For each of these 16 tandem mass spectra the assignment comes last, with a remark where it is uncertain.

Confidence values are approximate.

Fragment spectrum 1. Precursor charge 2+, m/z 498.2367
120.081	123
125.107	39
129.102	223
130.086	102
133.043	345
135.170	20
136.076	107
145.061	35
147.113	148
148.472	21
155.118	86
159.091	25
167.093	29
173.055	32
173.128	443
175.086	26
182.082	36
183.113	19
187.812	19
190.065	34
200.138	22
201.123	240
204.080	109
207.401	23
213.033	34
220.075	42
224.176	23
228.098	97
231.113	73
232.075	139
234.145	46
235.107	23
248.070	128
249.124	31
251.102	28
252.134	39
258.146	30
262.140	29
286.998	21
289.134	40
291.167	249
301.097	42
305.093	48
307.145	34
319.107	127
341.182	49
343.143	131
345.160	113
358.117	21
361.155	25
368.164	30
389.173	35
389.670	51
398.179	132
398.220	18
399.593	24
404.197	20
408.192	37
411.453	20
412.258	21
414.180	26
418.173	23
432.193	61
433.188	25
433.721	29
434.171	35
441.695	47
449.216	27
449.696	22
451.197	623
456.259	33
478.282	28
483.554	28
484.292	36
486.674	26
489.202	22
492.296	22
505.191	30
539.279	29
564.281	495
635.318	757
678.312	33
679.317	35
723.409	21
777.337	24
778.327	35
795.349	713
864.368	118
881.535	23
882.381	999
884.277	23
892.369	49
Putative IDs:
1. LSC[Carbamidomethyl]ALC[Carbamidomethyl]GSK | 99%
Mass error: +1.3 ppm
What each peak is:
y1-H2O 129.102
y1-NH3 130.086
imm(C(cam)) 133.043
internal GS 145.061
y1 147.113
a2 173.128
b2-H2O 183.113
b2 201.123
internal C[Carbamidomethyl]A-CO 204.080
internal SC[Carbamidomethyl]-CO 220.075
internal C[Carbamidomethyl]A 232.075
y2 234.145
internal SC[Carbamidomethyl] 248.070
y3 291.167
internal SC[Carbamidomethyl]A-H2O 301.097
internal C[Carbamidomethyl]GS 305.093
internal SC[Carbamidomethyl]A 319.107
b3-H2O 343.143
internal C[Carbamidomethyl]AL 345.160
b3 361.155
y7-H2O 2+ 389.173
y7 2+ 398.179
a4 404.197
b4-H2O 414.180
internal LC[Carbamidomethyl]GS 418.173
b4 432.193
y4-H2O 433.188
y4-NH3 434.171
y8 2+ 441.695
y4 451.197
internal C[Carbamidomethyl]ALC[Carbamidomethyl] 505.191
y5 564.281
y6 635.318
y7-H2O 777.337
y7-NH3 778.327
y7 795.349
y8-H2O 864.368
y8 882.381

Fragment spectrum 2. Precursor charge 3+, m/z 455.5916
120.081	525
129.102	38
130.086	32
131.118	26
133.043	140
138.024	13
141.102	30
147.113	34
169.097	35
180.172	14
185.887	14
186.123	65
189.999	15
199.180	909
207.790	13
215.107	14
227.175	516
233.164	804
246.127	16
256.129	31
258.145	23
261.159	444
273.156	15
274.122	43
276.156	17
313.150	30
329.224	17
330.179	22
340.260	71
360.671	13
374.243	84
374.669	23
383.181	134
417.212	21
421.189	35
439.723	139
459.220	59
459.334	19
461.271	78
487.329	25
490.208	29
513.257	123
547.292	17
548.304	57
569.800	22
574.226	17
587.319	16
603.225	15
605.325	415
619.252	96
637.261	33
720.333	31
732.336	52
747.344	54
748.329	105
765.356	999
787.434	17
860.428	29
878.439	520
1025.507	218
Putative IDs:
1. LLLFIC[Carbamidomethyl]GSK[Carbamidomethyl]EK | 75%
2. none of these | 25%
What each peak is:
imm(F) 120.081
y1-H2O 129.102
y1-NH3 130.086
imm(C(cam)) 133.043
y1 147.113
a2 199.180
b2 227.175
internal LF-CO 233.164
internal IC[Carbamidomethyl]-CO 246.127
y2-H2O 258.145
internal LF 261.159
internal SK[Carbamidomethyl] 273.156
internal IC[Carbamidomethyl] 274.122
y2 276.156
internal GSK[Carbamidomethyl] 330.179
b3 340.260
internal LLF 374.243
y6-NH3 2+ 374.669
y6 2+ 383.181
internal FIC[Carbamidomethyl] 421.189
y7 2+ 439.723
internal GSK[Carbamidomethyl]E 459.220
a4 459.334
y3 461.271
b4 487.329
internal C[Carbamidomethyl]GSK[Carbamidomethyl] 490.208
y8 2+ 513.257
y4 548.304
y9 2+ 569.800
y5-H2O 587.319
y5 605.325
y6-H2O 747.344
y6-NH3 748.329
y6 765.356
y7-H2O 860.428
y7 878.439
y8 1025.507

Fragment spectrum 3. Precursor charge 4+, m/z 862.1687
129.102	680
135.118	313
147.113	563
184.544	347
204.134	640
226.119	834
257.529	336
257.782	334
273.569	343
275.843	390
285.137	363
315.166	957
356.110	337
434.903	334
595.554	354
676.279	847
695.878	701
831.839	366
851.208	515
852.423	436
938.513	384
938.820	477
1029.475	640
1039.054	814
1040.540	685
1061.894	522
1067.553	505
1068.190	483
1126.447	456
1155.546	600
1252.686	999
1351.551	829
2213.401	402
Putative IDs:
1. [Carbamyl]-SIAIMRPNNLVHFTESKLPQMETEGMDEGK | 40%
2. none of these | 60%
What each peak is:
y1-H2O 129.102
y1 147.113
y2 204.134
b2-H2O 226.119
internal HF 285.137
b3 315.166
y12 2+ 676.279
b18-H2O 2+ 1039.054
b9 1040.540
y28 3+ 1068.190
y10 1126.447
b11 1252.686
y12 1351.551

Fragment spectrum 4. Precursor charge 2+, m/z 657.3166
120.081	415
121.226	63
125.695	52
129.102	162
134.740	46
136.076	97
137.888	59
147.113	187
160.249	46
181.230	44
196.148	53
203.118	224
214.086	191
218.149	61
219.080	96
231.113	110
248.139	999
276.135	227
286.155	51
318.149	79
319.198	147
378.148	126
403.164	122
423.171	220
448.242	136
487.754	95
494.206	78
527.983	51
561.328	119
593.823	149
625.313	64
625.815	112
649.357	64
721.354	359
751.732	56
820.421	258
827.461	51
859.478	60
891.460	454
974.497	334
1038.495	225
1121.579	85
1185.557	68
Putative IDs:
1. [Carbamidomethyl]-AFM[Oxidation]AVC[Carbamidomethyl]IETAK | 85%
2. none of these | 15%
Mass error: +2.4 ppm
What each peak is:
imm(F) 120.081
y1-H2O 129.102
y1 147.113
y2 218.149
internal M[Oxidation]A 219.080
a2 248.139
b2 276.135
internal M[Oxidation]AV 318.149
y3 319.198
internal C[Carbamidomethyl]IE 403.164
b3 423.171
y4 448.242
b4 494.206
y5 561.328
prec-CH4SO 2+ 625.313
y6 721.354
y7 820.421
y8 891.460
y9-CH4SO 974.497
y9 1038.495
y10 1185.557

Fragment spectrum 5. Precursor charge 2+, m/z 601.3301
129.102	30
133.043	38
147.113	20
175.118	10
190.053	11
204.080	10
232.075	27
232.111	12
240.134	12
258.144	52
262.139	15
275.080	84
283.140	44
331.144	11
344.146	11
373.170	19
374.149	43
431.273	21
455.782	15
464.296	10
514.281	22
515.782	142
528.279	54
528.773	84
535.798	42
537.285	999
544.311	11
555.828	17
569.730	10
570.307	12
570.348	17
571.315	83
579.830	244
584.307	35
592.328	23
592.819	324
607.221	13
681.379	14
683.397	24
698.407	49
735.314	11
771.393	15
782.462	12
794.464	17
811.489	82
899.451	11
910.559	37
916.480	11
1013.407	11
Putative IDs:
1. [Carbamyl]-AC[Carbamidomethyl]VLQRQRK | 90%
Mass error: -4.4 ppm
What each peak is:
y1-H2O 129.102
imm(C(cam)) 133.043
y1 147.113
b2 275.080
b3 374.149
y3 431.273
y7-NH3 2+ 455.782
y7 2+ 464.296
b8 2+ 528.279
y8-NH3 2+ 535.798
y8 2+ 544.311
y4-NH3 570.348
prec-H2O 2+ 592.328
prec-NH3 2+ 592.819
y5-NH3 698.407
b6 771.393
y6-NH3 811.489
b7 899.451
y7-NH3 910.559

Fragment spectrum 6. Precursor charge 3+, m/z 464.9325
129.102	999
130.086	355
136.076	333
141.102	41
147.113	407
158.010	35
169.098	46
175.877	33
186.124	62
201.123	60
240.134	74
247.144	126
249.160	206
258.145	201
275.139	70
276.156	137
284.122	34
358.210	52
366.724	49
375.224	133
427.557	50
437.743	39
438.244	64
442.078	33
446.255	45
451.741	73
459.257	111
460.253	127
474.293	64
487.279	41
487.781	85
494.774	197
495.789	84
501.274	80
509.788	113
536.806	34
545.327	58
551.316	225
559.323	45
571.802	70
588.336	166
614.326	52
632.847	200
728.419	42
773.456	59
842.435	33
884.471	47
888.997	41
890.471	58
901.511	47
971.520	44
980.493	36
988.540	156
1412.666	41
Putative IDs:
1. KYLSQK[Carbamidomethyl]NVVEK | 90%
Mass error: -1.1 ppm
What each peak is:
y1-H2O 129.102
y1-NH3 130.086
imm(Y) 136.076
y1 147.113
internal LS 201.123
y2-H2O 258.145
b2-NH3 275.139
y2 276.156
y3 375.224
b7-NH3 2+ 451.741
prec-NH3 3+ 459.257
b7 2+ 460.253
y4 474.293
y8 2+ 494.774
b8-NH3 2+ 501.274
b8 2+ 509.788
y9 2+ 551.316
b9 2+ 559.323
y5 588.336
y10 2+ 632.847
y6 773.456
y7 901.511
y8-NH3 971.520
y8 988.540

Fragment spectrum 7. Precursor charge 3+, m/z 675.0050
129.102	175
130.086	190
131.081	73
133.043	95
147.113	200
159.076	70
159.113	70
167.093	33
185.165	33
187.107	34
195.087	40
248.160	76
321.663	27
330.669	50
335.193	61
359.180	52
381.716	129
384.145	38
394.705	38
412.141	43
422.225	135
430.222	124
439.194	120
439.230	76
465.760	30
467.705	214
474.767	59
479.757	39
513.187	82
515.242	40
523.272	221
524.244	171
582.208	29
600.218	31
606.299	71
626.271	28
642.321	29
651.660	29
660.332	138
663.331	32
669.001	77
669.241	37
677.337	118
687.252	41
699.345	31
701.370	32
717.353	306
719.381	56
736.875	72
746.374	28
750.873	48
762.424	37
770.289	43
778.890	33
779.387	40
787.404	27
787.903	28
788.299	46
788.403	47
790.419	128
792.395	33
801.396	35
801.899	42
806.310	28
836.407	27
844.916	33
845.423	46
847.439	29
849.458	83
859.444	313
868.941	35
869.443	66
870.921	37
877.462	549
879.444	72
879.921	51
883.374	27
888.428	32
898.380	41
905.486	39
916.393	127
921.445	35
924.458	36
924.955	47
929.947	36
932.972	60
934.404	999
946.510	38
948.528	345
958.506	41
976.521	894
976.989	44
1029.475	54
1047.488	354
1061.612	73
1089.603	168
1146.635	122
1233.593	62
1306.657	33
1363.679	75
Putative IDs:
1. ASQYRALSVLGC[Carbamidomethyl]GHTSSTK | 99%
Mass error: -1.0 ppm
What each peak is:
y1-H2O 129.102
y1-NH3 130.086
a2 131.081
imm(C(cam)) 133.043
y1 147.113
b2 159.076
internal SV-CO 159.113
internal GH-CO 167.093
internal SV 187.107
internal GH 195.087
y2 248.160
y6-H2O 2+ 321.663
y6 2+ 330.669
y3 335.193
y7 2+ 359.180
internal GC[Carbamidomethyl]GH 412.141
y4 422.225
b8-H2O 2+ 430.222
y8 2+ 439.194
b8 2+ 439.230
y9 2+ 467.705
b9-H2O 2+ 479.757
y10-H2O 2+ 515.242
y5 523.272
y10 2+ 524.244
b5 606.299
y6-H2O 642.321
y6 660.332
prec-H2O 3+ 669.001
b6 677.337
y7-H2O 699.345
y7 717.353
b14 2+ 750.873
a7 762.424
y15-NH3 2+ 778.890
y15-NH3 2+ iso1 779.387
y15 2+ 787.404
y15 2+ iso1 787.903
y15 2+ iso2 788.403
b7 790.419
b15-H2O 2+ 792.395
b15 2+ 801.396
b15 2+ iso1 801.899
b16 2+ 844.916
b16 2+ iso1 845.423
b8-H2O 859.444
y16 2+ 868.941
y16 2+ iso1 869.443
b17-NH3 2+ 879.921
b17 2+ 888.428
y9-H2O 916.393
y17-NH3 2+ 924.458
y17-NH3 2+ iso1 924.955
b18-H2O 2+ 929.947
y17 2+ 932.972
y9 934.404
a9 948.528
b9-H2O 958.506
b9 976.521
y10-H2O 1029.475
y10 1047.488
a10 1061.612
b10 1089.603
b11 1146.635
y12 1233.593
b12 1306.657
b13 1363.679

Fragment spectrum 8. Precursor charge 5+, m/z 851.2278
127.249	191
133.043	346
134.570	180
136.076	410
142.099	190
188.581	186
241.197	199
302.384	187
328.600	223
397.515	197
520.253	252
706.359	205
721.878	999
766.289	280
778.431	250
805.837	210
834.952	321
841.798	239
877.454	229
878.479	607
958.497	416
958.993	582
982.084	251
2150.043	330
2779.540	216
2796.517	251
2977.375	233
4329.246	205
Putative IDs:
1. QYEPFYSSFVALSTHYITTVC[Carbamidomethyl]SLIPRNQLQSVAAAC[Carbamidomethyl]K via the M+2 peak | 55%
2. none of these | 45%
What each peak is:
imm(C(cam)) 133.043
imm(Y) 136.076
y5 520.253
y7 706.359
y13 2+ 721.878
y14 2+ 778.431
y15 2+ 834.952
y23 3+ 877.454
y16 2+ 878.479
y17 2+ 958.497
y17 2+ iso1 958.993

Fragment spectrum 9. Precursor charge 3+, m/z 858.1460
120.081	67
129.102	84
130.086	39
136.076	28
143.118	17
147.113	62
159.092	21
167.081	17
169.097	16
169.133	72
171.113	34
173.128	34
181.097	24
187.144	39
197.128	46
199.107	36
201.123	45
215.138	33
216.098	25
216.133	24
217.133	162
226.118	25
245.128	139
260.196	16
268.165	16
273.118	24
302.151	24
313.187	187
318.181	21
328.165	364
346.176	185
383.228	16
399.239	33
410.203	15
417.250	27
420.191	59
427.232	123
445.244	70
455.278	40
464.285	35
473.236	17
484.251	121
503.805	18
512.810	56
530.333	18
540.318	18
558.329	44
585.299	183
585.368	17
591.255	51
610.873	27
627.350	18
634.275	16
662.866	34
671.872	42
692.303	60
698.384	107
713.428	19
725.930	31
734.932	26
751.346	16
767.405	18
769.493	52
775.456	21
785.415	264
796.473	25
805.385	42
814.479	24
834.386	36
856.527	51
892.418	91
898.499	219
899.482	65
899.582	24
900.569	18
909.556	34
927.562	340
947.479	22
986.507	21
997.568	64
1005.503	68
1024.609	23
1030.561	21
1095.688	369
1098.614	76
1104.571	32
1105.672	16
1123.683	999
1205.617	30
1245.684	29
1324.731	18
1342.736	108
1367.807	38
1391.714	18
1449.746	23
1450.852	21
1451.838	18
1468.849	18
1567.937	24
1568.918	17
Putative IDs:
1. LTLTRLASAPVPFTVLSLTGNP[Oxidation]C[Carbamidomethyl]K | 90%
Mass error: +2.6 ppm
What each peak is:
imm(F) 120.081
y1-H2O 129.102
y1-NH3 130.086
y1 147.113
a2 187.144
b2-H2O 197.128
b2 215.138
internal APV 268.165
internal TGN 273.118
internal PFT-H2O 328.165
internal PFT 346.176
y3 420.191
internal VPFT 445.244
b9-H2O 2+ 455.278
b9 2+ 464.285
b10-H2O 2+ 503.805
b10 2+ 512.810
internal PFTVL 558.329
b5 585.368
y5 591.255
b12 2+ 610.873
y6 692.303
b14-H2O 2+ 725.930
b14 2+ 734.932
b7 769.493
b15-H2O 2+ 775.456
y7 805.385
b8 856.527
y8 892.418
b9-H2O 909.556
b9 927.562
y9 1005.503
b10 1024.609
a11 1095.688
y10 1104.571
b11-H2O 1105.672
b11 1123.683
y11 1205.617
b13 1367.807
y13 1449.746
b14-H2O 1450.852
b14 1468.849

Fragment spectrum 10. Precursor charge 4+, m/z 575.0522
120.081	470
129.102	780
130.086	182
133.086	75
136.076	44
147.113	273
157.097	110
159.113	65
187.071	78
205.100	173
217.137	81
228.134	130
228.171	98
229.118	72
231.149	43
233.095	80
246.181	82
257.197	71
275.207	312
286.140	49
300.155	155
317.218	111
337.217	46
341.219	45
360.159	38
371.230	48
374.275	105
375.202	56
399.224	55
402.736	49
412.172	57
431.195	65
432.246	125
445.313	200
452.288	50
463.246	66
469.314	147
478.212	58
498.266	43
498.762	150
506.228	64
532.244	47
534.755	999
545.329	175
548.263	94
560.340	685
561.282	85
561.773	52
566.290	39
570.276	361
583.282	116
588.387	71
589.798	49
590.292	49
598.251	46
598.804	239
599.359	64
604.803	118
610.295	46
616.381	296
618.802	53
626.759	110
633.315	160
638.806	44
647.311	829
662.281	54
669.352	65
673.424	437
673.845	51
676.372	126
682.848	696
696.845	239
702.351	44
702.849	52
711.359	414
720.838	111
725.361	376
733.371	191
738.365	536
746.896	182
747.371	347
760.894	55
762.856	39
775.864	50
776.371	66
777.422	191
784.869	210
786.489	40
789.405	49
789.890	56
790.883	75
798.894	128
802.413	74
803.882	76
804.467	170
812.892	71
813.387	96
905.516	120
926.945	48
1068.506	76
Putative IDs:
1. KLNLFIGASVDPAGVTMIDAVK and a calcium ion in place of two protons (+37.947 Da), position not fixed by the fragments | 90%
What each peak is:
imm(F) 120.081
y1-H2O 129.102
y1-NH3 130.086
y1 147.113
y3 2+ 159.113
internal AGV 228.134
y2-H2O 228.171
y2 246.181
internal DAV 286.140
internal IDA 300.155
y3 317.218
internal LNL 341.219
internal MID 360.159
internal NLF 375.202
internal IDAV 399.224
internal MIDA 431.195
y4 432.246
b4-NH3 452.288
b4 469.314
y5 545.329
a5 588.387
b11-H2O 2+ 589.798
b11-NH3 2+ 590.292
b11 2+ 598.804
b5-NH3 599.359
b5 616.381
b13-H2O 2+ 673.845
y6 676.372
b13 2+ 682.848
b14-H2O 2+ 702.351
b14-NH3 2+ 702.849
b14 2+ 711.359
y14 2+ 720.838
b15 2+ 760.894
y16-H2O 2+ 775.864
y16-H2O 2+ iso1 776.371
y7 777.422
y16 2+ 784.869
b7 786.489
b16-H2O 2+ 802.413

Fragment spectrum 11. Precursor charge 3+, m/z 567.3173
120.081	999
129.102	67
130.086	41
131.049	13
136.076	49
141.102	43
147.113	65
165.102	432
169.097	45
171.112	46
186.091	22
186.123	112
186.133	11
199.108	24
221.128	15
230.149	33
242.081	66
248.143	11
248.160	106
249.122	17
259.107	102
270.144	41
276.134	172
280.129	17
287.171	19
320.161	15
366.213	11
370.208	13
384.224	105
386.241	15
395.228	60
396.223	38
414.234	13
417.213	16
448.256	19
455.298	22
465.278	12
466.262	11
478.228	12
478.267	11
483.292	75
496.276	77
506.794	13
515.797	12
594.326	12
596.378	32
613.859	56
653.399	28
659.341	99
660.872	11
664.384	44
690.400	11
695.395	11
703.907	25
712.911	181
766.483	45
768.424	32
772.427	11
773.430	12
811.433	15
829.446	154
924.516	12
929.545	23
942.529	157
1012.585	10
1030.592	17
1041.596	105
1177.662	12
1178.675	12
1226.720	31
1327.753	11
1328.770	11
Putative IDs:
1. FQPTK[Carbamidomethyl]VLGIYTFTK | 75%
2. none of these | 25%
What each peak is:
imm(F) 120.081
y1-H2O 129.102
y1-NH3 130.086
imm(Y) 136.076
y1 147.113
internal LG 171.112
internal PT 199.108
internal TF-CO 221.128
y2-H2O 230.149
y2 248.160
internal TF 249.122
b2-NH3 259.107
b2 276.134
internal TK[Carbamidomethyl] 287.171
internal PTK[Carbamidomethyl]-H2O 366.213
internal PTK[Carbamidomethyl] 384.224
internal TK[Carbamidomethyl]V 386.241
y3 395.228
internal K[Carbamidomethyl]VLG 455.298
y4-H2O 478.267
internal PTK[Carbamidomethyl]V 483.292
y4 496.276
b10-NH3 2+ 594.326
internal PTK[Carbamidomethyl]VL 596.378
y10 2+ 613.859
internal PTK[Carbamidomethyl]VLG 653.399
y11 2+ 664.384
y12-H2O 2+ 703.907
y12 2+ 712.911
y6 772.427
y7-H2O 811.433
y7 829.446
y8-H2O 924.516
y8 942.529
y10 1226.720
y11 1327.753

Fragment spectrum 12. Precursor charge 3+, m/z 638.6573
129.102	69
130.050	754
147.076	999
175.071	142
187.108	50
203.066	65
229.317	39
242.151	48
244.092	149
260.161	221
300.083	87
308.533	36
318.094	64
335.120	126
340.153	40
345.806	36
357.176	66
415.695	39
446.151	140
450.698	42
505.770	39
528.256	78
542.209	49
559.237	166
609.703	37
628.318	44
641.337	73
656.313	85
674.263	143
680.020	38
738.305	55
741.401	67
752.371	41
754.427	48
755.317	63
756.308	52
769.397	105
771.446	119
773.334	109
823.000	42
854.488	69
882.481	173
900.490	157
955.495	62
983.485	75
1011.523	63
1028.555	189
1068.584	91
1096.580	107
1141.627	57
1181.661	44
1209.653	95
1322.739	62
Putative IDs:
1. DSDQLDVIQENRQLLQ | 99%
Mass error: +0.5 ppm
What each peak is:
y1-NH3 130.050
y1 147.076
a2 175.071
b2 203.066
y2-H2O 242.151
internal DQ 244.092
y2 260.161
b3-H2O 300.083
b3 318.094
internal DQL 357.176
b4 446.151
y8-H2O 2+ 505.770
internal QENR 528.256
b5-NH3 542.209
b5 559.237
b6 674.263
y6-NH3 754.427
b7-H2O 755.317
b7-NH3 756.308
y6 771.446
b7 773.334
y7-H2O 882.481
y7 900.490
y8-NH3 1011.523
y8 1028.555
y9 1141.627

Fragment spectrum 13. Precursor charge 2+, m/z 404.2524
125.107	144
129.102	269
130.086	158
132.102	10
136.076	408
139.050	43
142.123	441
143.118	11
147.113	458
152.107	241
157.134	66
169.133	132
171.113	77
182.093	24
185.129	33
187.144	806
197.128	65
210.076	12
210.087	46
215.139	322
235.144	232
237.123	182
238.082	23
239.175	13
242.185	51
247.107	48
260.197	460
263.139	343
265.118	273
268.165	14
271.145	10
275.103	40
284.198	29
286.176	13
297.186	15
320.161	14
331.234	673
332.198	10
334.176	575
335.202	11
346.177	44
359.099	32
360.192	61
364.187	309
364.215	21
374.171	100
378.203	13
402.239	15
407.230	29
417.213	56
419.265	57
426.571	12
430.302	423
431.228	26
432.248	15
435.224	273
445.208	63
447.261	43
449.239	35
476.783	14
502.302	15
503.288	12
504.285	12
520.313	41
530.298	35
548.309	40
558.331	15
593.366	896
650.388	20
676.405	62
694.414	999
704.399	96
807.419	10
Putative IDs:
1. LTYVALK | 99%
Mass error: +0.1 ppm
What each peak is:
y1-H2O 129.102
y1-NH3 130.086
imm(Y) 136.076
internal VA-CO 143.118
y1 147.113
internal AL-CO 157.134
internal VA 171.113
internal AL 185.129
a2 187.144
b2-H2O 197.128
b2 215.139
internal YV-CO 235.144
internal TY-CO 237.123
y2-H2O 242.185
internal TY-H2O 247.107
y2 260.197
internal YV 263.139
internal TY 265.118
internal VAL 284.198
y5 2+ 297.186
y3 331.234
internal YVA 334.176
internal TYV-H2O 346.177
b3-H2O 360.192
internal TYV 364.187
b3 378.203
y4 430.302
internal TYVA 435.224
internal YVAL 447.261
a5 520.313
b5-H2O 530.298
b5 548.309
y5 593.366
y6-H2O 676.405
y6 694.414

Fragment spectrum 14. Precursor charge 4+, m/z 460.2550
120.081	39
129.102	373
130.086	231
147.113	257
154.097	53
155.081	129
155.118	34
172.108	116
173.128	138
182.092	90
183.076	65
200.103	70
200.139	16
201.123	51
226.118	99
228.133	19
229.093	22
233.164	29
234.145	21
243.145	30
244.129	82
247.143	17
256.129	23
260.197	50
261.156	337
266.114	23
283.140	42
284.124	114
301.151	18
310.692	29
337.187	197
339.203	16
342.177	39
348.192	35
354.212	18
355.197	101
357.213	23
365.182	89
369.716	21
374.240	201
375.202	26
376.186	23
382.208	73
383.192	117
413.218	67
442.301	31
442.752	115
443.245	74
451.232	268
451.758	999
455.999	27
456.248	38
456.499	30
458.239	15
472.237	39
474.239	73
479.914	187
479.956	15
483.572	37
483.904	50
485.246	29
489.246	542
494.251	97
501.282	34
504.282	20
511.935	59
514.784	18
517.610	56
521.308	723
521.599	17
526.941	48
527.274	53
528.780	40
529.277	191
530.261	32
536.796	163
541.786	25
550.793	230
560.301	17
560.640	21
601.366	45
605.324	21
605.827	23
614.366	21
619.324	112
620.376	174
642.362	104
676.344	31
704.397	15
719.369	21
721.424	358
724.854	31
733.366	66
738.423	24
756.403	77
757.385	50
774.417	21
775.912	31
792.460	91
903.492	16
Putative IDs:
1. [Carbamyl]-VNRRESTTLHNNLLK | 50%
2. none of these | 50%
What each peak is:
y1-H2O 129.102
y1-NH3 130.086
y1 147.113
y2 260.197
internal NNL 342.177
y6 2+ 369.716
b11 3+ 451.232
prec-NH3 4+ 455.999
prec-NH3 4+ iso1 456.248
prec-NH3 4+ iso2 456.499
b8-H2O 2+ 485.246
b12 3+ 489.246
b8 2+ 494.251
b13 3+ 526.941
b13 3+ iso1 527.274
b9-H2O 2+ 541.786
b9 2+ 550.793
y5 601.366
b10 2+ 619.324
b11 2+ 676.344
b12-NH3 2+ 724.854
b12 2+ 733.366
y6 738.423

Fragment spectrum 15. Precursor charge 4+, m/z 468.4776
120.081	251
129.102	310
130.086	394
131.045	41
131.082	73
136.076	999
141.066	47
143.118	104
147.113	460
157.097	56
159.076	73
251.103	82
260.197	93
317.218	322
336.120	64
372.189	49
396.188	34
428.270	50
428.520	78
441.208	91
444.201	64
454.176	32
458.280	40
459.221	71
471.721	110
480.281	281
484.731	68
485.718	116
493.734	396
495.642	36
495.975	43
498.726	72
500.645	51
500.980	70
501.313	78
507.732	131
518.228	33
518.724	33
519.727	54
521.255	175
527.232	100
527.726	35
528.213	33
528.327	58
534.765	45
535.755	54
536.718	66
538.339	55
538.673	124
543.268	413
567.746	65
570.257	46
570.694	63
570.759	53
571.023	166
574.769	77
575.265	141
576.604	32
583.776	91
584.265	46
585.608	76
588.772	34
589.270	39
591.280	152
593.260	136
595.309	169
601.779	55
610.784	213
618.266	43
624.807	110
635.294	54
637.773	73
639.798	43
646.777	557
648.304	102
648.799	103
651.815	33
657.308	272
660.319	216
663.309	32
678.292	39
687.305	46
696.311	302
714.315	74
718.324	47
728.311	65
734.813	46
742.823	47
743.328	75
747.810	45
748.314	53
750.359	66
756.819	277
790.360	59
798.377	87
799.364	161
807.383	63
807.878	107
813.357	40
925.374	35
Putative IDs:
1. VGTNSVFLGTVYDYGIK and a calcium ion in place of two protons (+37.947 Da), position not fixed by the fragments | 90%
What each peak is:
imm(F) 120.081
a2 129.102
y1-NH3 130.086
imm(Y) 136.076
y1 147.113
b2 157.097
y2 260.197
y3 317.218
b4 372.189
b5-H2O 441.208
b5 459.221
y4 480.281
y8 2+ 498.726
y9-H2O 2+ 518.228
y9-NH3 2+ 518.724
y9 2+ 527.232
y10-H2O 2+ 574.769
y10-NH3 2+ 575.265
y10 2+ 583.776
y11-H2O 2+ 648.304
y11-NH3 2+ 648.799
y11 2+ 657.308
y13 2+ 750.359
y14-H2O 2+ 798.377
y14 2+ 807.383
y14 2+ iso1 807.878

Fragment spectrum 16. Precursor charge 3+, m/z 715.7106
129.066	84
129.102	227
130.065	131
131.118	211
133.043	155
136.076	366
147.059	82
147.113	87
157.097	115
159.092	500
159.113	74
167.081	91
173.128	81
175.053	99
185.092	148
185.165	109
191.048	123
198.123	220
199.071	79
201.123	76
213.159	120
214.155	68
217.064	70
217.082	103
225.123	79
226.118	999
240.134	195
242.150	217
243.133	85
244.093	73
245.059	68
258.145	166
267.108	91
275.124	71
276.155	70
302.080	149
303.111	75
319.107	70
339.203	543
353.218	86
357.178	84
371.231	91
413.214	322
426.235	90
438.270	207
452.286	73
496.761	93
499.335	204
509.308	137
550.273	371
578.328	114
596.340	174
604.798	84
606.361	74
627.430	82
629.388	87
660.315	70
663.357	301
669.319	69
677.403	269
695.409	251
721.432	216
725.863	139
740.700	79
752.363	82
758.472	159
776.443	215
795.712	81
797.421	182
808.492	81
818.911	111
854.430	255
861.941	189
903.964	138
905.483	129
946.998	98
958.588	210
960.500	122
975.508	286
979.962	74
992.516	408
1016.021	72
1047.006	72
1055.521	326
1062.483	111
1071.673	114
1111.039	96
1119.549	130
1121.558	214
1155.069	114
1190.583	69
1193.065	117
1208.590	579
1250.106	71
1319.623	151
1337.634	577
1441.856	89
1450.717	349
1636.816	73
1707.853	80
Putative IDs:
1. PQLVASVIESESEILHHEK | 99%
Mass error: -0.6 ppm
What each peak is:
y1-H2O 129.102
y1 147.113
internal LV-CO 185.165
a2 198.123
internal ES-H2O 199.071
internal LV 213.159
internal QL-CO 214.155
internal ES 217.082
internal IE-H2O 225.123
b2 226.118
internal QL 242.150
internal IE 243.133
y2-H2O 258.145
internal HE 267.108
internal HH 275.124
y2 276.155
b3 339.203
internal LVAS 371.231
y3 413.214
b4 438.270
y8 2+ 496.761
b5 509.308
y4 550.273
b6-H2O 578.328
b6 596.340
y10 2+ 604.798
y11-H2O 2+ 660.315
y5 663.357
y11 2+ 669.319
b7-H2O 677.403
b7 695.409
y12 2+ 725.863
y6 776.443
b8 808.492
y14 2+ 818.911
y15 2+ 854.430
y16 2+ 903.964
y7 905.483
y17 2+ 960.500
y8 992.516
y18-NH3 2+ 1016.021
y9 1121.558
y10-H2O 1190.583
y10 1208.590
y11-H2O 1319.623
y11 1337.634
y12 1450.717
y14 1636.816
y15 1707.853

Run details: Protein digestion was performed with trypsin. The mass spectrometer used was Orbitrap Exploris 480, with HCD as the fragmentation method.